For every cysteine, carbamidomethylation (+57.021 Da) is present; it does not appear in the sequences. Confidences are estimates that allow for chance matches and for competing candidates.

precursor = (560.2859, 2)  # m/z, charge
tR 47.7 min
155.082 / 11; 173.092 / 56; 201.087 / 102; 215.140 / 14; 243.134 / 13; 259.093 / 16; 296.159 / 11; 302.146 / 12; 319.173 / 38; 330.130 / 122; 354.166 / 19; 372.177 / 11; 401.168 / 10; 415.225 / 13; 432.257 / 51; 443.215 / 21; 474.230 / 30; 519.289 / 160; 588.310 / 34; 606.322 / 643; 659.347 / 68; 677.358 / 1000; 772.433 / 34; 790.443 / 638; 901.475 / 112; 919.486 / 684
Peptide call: AEELASSLSGR - secure, 99%
Modifications: none
Chemical formula: C45H78N14O19
Theoretical neutral mass: 1118.5568 Da
Mass error: +0.4 ppm
Source protein: Myosin-11 (MYH11, P35749)
Location: 1714-1724
Species: Homo sapiens
Precursor neutral mass: 1118.557 Da
Order not fixed by the main ion series: A1-E2, S9-R11
Peak identities: 173.092 is a2 | 201.087 is b2 | 215.140 is int. EL-CO | 243.134 is int. EL | 259.093 is int. EE | 302.146 is y3-NH3 | 319.173 is y3 | 330.130 is b3 | 354.166 is int. EEL-H2O | 372.177 is int. EEL | 432.257 is y4 | 443.215 is b4 | 519.289 is y5 | 588.310 is y6-H2O | 606.322 is y6 | 659.347 is y7-H2O | 677.358 is y7 | 772.433 is y8-H2O | 790.443 is y8 | 901.475 is y9-H2O | 919.486 is y9

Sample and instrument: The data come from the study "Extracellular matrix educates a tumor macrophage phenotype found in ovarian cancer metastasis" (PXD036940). Taxon: Homo sapiens. Sample conditions: clinical group: ovarian cancer metastasis; extract: ECM enrichment, urea solubilization, trypsin digest. Digestion: trypsin. Acquisition instrument: Q Exactive.